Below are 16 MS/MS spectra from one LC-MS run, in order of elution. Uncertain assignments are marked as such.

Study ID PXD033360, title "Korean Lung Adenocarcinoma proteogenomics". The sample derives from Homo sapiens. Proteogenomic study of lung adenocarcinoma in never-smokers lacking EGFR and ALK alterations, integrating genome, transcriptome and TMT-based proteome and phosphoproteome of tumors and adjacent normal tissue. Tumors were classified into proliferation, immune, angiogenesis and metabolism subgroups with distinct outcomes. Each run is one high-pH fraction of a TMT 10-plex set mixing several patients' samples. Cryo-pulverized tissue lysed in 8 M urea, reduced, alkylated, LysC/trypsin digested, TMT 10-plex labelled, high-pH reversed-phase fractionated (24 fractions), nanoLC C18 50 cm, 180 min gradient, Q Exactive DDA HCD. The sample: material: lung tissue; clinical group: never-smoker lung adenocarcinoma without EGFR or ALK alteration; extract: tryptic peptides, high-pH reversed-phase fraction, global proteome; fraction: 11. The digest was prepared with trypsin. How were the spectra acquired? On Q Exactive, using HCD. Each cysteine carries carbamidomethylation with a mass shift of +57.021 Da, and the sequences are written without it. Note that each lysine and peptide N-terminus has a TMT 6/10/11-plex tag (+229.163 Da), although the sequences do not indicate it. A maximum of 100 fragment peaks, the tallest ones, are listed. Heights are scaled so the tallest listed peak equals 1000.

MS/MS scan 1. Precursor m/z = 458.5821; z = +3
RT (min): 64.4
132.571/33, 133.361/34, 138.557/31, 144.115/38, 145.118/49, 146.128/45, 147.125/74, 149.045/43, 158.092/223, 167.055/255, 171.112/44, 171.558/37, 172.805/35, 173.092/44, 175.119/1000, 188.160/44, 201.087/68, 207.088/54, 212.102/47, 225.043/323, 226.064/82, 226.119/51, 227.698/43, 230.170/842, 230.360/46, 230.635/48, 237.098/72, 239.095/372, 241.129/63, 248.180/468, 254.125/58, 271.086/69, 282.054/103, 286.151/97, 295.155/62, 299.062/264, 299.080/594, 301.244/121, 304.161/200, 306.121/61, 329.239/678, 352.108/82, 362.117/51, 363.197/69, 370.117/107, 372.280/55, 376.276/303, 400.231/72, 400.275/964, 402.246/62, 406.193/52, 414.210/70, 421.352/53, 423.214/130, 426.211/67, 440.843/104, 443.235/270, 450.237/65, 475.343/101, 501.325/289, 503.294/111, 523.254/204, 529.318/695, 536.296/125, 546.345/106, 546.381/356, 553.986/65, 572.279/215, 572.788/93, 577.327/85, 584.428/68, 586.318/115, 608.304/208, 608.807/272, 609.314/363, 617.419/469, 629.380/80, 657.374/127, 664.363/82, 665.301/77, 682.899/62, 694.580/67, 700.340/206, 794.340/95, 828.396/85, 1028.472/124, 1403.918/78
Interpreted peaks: y1 = 175.119; y2 = 304.161; y3++ = 230.635; y4++ = 295.155; y6++ = 423.214; y8++ = 523.254; b1 = 329.239; b2 = 400.275; b3 = 529.318; b4 = 657.374; y1-NH3 = 158.092; y2-H2O = 286.151; y3-NH3 = 443.235; y4-NH3 = 572.279; y5-NH3 = 700.340; y6-NH3 = 828.396; y6-H2O++ = 414.210; y8-NH3 = 1028.472; a1 = 301.244; a2 = 372.280; a3 = 501.325; a4 = 629.380; int. AE-CO = 173.092; int. AE = 201.087; tag ion = 230.170
Candidate: VAEQQERER (confidence 99%)
Calculated monoisotopic mass: 1372.7262 Da

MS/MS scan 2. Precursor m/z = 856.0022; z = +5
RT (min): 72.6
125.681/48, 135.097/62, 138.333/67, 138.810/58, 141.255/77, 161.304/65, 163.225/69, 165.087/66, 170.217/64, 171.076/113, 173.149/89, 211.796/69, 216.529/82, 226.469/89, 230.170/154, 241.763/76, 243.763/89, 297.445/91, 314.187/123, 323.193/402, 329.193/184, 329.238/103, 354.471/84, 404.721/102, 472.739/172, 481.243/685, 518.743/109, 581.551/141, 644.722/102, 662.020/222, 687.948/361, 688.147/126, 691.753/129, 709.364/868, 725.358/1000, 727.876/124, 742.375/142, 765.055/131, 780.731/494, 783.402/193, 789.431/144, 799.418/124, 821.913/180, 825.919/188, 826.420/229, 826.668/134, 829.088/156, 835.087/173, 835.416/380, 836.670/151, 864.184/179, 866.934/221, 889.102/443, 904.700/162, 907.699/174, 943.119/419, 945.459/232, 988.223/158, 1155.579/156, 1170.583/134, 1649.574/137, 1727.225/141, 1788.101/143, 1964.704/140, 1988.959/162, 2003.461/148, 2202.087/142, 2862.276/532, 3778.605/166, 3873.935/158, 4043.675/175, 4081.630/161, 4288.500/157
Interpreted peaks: none
Candidate: none found

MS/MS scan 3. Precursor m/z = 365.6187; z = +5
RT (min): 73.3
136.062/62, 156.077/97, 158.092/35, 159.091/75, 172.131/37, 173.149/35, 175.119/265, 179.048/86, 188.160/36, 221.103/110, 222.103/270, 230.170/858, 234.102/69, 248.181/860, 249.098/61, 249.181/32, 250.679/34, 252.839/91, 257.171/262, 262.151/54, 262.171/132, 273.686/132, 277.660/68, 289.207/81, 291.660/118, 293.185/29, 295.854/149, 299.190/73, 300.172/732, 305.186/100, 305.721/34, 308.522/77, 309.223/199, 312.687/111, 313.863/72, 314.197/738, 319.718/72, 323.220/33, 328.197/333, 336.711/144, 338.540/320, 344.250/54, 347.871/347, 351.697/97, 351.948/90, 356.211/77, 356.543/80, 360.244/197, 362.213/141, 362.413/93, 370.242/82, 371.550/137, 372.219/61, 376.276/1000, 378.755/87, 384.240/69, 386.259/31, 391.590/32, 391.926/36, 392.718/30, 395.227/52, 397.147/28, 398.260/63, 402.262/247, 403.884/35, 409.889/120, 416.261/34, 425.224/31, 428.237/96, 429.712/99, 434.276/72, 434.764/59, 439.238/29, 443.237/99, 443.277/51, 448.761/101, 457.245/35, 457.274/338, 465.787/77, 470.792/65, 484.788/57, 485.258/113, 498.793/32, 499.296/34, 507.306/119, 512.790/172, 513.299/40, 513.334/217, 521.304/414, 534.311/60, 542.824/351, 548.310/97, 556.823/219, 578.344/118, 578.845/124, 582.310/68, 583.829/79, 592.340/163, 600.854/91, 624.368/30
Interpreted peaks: y1 = 376.276; y2 = 513.334; y2++ = 257.171; y9+++ = 428.237; b4+++ = 262.171; b5++ = 457.274; b5+++ = 305.186; b6++ = 521.304; b6+++ = 347.871; b7++ = 556.823; b7+++ = 371.550; b8++ = 592.340; b8+++ = 395.227; y3-NH3 = 624.368; y3-NH3++ = 312.687; b3-NH3++ = 319.718; b4-NH3++ = 384.240; b5-NH3++ = 448.761; b6-NH3++ = 512.790; b7-NH3++ = 548.310; b8-NH3++ = 583.829; precursor-NH3^5 = 362.213; tag ion = 230.170; precursor-NH3^5 13C = 362.413
Candidate: RRLEEQAAQHK (confidence 95%)
Calculated monoisotopic mass: 1823.0532 Da

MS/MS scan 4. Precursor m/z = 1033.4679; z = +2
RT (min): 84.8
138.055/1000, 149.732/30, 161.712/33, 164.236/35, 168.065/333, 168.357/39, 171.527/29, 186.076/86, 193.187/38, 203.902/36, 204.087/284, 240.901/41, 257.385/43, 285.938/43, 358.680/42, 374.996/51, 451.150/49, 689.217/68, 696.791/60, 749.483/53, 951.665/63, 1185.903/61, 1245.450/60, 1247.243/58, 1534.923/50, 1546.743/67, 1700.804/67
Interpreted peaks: none
Candidate: unassigned

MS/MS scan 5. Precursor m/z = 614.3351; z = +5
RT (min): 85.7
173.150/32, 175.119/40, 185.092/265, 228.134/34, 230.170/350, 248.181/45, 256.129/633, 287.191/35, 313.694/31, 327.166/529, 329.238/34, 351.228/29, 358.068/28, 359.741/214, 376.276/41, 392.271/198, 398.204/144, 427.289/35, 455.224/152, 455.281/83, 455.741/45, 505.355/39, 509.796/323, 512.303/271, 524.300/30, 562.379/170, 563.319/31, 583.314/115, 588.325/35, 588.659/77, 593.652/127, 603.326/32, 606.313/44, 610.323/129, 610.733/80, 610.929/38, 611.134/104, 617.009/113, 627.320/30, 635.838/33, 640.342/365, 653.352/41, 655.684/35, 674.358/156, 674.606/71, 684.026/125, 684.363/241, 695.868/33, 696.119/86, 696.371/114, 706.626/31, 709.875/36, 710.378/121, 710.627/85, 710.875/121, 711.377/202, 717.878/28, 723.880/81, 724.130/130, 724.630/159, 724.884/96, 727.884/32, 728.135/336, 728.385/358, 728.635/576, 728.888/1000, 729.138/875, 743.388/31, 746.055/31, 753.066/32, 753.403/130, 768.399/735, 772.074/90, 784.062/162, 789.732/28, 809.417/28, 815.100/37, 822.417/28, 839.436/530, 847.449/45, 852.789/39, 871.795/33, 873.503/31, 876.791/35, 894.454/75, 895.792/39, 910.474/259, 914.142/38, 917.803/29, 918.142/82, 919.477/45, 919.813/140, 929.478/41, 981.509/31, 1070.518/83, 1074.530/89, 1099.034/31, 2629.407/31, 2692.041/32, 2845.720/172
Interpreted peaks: none
Candidate: unassigned

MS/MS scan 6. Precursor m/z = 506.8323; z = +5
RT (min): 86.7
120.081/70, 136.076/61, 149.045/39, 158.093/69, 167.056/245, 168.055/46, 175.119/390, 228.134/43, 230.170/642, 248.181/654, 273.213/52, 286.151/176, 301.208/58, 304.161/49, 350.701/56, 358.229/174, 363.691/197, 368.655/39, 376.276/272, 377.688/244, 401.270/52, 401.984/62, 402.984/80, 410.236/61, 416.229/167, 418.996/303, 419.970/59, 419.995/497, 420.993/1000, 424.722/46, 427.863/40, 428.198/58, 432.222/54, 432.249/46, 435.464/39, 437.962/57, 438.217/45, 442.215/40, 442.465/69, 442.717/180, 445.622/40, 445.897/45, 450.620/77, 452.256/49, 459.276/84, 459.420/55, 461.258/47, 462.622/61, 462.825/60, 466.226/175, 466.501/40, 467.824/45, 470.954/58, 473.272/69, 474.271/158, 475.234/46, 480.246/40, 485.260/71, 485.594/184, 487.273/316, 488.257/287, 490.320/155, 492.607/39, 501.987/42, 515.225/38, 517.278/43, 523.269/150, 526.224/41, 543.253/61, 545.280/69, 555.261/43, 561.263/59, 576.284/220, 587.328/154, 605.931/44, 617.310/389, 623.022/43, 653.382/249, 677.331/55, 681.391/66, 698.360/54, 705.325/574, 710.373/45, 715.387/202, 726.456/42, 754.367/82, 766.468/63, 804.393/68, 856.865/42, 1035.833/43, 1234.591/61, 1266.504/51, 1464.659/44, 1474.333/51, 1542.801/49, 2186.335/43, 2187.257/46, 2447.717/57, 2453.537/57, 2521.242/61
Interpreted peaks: none
Candidate: unidentified

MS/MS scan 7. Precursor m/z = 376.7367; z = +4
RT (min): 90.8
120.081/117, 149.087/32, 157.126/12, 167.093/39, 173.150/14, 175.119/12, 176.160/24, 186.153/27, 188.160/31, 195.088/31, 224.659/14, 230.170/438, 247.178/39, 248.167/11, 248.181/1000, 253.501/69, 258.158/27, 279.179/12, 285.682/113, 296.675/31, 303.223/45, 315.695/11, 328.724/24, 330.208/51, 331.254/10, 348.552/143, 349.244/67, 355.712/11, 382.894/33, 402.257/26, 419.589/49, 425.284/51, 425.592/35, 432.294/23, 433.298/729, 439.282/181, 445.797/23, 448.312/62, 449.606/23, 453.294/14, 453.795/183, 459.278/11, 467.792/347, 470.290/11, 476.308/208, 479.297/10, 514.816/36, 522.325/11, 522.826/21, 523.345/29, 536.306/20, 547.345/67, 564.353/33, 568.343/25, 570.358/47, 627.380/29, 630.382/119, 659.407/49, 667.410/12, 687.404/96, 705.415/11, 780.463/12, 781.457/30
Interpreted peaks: none
Candidate: no peptide assigned

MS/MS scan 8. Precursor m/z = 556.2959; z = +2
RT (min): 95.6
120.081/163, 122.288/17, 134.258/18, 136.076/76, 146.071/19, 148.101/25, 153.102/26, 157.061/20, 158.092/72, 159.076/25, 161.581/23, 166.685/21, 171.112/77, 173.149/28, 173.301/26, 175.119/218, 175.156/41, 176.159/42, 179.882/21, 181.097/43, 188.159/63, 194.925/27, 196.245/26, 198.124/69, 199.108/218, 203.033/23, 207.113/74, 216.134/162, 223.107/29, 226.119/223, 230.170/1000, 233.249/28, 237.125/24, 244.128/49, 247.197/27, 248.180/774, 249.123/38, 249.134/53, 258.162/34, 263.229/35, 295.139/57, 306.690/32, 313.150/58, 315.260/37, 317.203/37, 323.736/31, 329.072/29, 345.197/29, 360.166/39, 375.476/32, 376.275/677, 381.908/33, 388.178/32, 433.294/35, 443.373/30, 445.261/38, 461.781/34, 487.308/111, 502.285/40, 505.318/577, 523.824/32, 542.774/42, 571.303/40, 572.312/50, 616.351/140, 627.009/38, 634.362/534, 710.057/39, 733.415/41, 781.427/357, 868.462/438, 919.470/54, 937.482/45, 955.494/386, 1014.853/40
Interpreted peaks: none
Candidate: none found

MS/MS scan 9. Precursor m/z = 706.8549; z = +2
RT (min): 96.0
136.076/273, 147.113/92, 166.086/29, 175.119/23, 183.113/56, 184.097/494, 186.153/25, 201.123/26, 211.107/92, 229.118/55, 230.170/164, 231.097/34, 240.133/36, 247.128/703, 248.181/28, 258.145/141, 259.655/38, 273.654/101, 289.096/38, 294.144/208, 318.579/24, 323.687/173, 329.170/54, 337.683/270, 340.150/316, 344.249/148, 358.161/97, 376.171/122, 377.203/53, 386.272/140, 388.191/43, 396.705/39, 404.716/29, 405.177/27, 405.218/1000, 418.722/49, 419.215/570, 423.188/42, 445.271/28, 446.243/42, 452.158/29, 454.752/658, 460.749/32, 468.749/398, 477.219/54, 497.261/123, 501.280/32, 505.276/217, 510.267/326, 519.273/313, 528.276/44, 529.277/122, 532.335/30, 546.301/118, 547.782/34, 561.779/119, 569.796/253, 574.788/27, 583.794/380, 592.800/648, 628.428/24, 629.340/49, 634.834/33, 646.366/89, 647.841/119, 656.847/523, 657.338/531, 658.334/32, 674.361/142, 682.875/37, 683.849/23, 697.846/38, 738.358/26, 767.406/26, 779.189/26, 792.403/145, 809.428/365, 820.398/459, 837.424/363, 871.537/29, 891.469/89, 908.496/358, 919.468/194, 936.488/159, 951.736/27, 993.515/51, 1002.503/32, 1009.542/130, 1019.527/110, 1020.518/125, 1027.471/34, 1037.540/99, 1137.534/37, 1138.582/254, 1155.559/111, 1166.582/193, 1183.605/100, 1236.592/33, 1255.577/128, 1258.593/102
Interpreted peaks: none
Candidate: unidentified

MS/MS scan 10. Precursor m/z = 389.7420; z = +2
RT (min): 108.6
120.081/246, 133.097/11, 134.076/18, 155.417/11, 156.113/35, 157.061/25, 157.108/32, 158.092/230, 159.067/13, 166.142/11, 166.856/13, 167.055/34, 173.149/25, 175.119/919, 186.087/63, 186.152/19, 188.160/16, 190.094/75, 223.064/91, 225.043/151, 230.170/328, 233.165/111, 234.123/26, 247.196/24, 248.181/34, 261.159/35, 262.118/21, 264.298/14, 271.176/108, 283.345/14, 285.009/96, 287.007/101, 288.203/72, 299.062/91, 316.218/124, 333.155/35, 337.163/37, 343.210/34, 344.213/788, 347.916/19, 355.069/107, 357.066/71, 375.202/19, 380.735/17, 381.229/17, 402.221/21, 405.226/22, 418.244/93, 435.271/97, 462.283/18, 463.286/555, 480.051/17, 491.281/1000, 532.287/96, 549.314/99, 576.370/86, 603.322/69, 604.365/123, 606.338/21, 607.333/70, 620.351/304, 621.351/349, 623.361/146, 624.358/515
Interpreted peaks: none
Candidate: no confident match

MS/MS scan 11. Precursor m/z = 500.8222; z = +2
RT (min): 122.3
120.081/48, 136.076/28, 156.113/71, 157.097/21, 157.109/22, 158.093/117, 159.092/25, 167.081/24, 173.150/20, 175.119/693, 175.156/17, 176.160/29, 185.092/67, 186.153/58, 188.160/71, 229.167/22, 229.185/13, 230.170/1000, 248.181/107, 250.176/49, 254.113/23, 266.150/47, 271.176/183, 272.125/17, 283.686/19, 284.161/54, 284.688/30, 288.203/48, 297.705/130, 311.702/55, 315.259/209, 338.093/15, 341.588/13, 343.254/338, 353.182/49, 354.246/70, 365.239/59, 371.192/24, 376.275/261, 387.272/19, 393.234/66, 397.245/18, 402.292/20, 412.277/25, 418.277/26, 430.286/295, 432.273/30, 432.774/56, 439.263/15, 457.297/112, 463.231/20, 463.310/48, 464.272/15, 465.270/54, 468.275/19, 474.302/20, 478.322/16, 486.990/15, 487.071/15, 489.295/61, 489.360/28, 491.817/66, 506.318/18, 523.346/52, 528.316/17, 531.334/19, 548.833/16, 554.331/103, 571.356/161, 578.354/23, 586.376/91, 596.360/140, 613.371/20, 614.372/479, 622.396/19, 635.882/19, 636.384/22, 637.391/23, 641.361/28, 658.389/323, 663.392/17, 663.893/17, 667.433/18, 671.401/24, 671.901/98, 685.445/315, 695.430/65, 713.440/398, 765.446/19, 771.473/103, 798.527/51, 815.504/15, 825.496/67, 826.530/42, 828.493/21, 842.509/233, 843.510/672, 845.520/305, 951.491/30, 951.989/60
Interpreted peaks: y1 = 175.119; y2 = 288.203; y3 = 387.272; y4 = 474.302; y5 = 571.356; y6 = 658.389; b1 = 343.254; b2 = 430.286; b4 = 614.372; b5 = 713.440; b6 = 826.530; y1-H2O = 157.109; y1-NH3 = 158.093; y2-NH3 = 271.176; y5-NH3 = 554.331; y6-NH3 = 641.361; b2-H2O = 412.277; b4-H2O = 596.360; b5-H2O = 695.430; a1 = 315.259; a2 = 402.292; a4 = 586.376; a5 = 685.445; a6 = 798.527; precursor-H2O++ = 491.817; int. SP-CO = 157.097; int. SP-H2O = 167.081; int. SP = 185.092; int. SPS-H2O = 254.113; int. PSV-H2O = 266.150; int. SPS = 272.125; int. PSV = 284.161; int. SPSV = 371.192; int. PSVL = 397.245; tag ion = 230.170
Candidate: ISPSVLR (confidence 95%)
Calculated monoisotopic mass: 999.6280 Da

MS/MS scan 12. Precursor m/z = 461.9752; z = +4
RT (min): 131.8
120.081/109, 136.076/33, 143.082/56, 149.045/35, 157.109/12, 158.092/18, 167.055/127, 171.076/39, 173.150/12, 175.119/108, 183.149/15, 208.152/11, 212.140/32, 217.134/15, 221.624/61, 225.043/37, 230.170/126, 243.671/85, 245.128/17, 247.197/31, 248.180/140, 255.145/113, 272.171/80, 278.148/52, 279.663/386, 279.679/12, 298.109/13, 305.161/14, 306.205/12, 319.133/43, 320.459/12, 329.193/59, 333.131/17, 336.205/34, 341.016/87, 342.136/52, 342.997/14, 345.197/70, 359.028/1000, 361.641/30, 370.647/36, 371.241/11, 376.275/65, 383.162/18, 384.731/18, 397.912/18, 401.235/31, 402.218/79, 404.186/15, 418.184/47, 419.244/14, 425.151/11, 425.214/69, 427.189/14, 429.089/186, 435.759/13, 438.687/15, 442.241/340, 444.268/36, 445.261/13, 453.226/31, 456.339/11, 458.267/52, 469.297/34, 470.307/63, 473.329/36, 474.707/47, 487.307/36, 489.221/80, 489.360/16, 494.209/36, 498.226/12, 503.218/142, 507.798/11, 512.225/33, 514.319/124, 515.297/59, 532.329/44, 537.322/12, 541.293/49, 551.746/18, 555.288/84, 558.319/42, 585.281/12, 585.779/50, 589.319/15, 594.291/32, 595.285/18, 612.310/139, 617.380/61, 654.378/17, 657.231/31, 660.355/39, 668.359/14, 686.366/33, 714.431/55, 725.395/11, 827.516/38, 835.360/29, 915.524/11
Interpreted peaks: none
Candidate: no confident match

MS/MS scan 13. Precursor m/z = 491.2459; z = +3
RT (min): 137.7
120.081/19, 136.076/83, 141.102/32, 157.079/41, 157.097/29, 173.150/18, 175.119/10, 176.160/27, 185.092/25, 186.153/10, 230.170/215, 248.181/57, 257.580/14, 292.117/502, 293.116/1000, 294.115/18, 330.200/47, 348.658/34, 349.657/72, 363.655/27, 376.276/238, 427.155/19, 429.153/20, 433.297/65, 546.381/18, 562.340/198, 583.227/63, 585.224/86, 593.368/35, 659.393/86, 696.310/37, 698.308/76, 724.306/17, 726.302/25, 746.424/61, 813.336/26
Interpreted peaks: none
Candidate: unidentified

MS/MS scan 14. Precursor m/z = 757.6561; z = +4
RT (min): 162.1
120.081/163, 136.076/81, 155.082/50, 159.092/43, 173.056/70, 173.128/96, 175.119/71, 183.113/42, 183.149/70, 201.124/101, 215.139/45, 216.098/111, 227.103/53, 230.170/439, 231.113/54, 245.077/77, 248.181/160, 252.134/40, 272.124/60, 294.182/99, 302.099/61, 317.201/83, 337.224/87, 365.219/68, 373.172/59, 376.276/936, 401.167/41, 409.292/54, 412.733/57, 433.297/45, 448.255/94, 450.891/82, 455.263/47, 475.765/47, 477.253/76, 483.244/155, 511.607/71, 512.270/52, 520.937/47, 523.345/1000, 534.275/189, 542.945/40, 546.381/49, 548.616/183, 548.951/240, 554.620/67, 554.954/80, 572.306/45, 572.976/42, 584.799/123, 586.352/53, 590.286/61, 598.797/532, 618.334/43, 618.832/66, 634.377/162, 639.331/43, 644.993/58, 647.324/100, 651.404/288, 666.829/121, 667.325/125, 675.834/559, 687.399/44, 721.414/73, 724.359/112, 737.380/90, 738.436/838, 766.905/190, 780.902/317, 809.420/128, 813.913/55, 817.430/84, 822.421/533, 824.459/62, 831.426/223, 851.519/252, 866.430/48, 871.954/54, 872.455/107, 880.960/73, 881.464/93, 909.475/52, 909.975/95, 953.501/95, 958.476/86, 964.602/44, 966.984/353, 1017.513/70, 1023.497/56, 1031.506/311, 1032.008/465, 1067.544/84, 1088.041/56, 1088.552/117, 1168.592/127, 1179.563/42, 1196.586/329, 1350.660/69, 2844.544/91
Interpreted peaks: none
Candidate: not identified

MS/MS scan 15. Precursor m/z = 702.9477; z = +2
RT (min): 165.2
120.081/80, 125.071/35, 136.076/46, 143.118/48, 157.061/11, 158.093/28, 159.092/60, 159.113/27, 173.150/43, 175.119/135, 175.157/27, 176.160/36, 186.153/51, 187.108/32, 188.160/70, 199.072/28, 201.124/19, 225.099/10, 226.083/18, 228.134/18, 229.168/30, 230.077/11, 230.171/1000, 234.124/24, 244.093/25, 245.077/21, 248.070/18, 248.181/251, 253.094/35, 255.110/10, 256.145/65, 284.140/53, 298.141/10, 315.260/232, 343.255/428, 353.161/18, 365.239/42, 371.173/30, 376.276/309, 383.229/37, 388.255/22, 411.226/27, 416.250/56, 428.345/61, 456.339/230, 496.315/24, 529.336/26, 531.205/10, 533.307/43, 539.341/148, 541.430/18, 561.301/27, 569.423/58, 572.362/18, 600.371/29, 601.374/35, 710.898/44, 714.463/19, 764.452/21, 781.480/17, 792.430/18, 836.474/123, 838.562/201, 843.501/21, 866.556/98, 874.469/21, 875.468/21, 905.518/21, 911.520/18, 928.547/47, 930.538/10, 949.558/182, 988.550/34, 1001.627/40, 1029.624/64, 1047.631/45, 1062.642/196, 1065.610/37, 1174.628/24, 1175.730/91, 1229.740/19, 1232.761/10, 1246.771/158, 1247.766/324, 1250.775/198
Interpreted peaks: y1 = 376.276; y5 = 836.474; y6 = 949.558; y7 = 1062.642; b1 = 343.255; b2 = 456.339; b3 = 569.423; b7 = 1029.624; a1 = 315.260; a2 = 428.345; a3 = 541.430; a7 = 1001.627; tag ion = 230.171
Candidate: LILMETVK (confidence 60%); else other (confidence 40%)

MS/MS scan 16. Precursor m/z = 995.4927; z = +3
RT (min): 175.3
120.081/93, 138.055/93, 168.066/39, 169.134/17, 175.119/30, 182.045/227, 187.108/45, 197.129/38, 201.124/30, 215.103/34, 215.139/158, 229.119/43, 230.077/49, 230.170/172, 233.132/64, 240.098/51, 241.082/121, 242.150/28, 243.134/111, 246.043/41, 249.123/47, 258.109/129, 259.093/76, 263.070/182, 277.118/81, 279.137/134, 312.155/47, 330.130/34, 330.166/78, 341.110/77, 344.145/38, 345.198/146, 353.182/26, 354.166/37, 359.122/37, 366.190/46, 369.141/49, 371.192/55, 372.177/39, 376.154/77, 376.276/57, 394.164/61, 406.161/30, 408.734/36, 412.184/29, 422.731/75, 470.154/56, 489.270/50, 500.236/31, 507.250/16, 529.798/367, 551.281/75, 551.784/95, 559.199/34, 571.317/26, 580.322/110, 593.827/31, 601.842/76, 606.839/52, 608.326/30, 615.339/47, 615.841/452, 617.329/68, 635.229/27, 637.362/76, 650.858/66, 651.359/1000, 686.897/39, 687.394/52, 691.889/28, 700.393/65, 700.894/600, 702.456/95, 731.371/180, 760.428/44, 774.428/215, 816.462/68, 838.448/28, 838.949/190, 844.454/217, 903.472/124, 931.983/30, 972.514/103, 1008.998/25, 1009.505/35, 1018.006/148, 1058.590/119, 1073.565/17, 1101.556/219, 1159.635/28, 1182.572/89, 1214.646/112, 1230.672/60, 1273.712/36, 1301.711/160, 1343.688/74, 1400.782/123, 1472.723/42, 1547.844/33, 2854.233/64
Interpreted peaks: none
Candidate: unassigned
Several fragments fit a peptide of similar m/z: DKPSGDTAAVFEEGGDVDDLLDM[Oxidation]I, charge 3, m/z 995.16; its peaks: y2 = 279.137; y3 = 394.164; y4 = 507.250; b2 = 702.456; b6 = 1058.590; b7 = 1159.635; b8 = 1230.672; b9 = 1301.711; b10 = 1400.782; b11 = 1547.844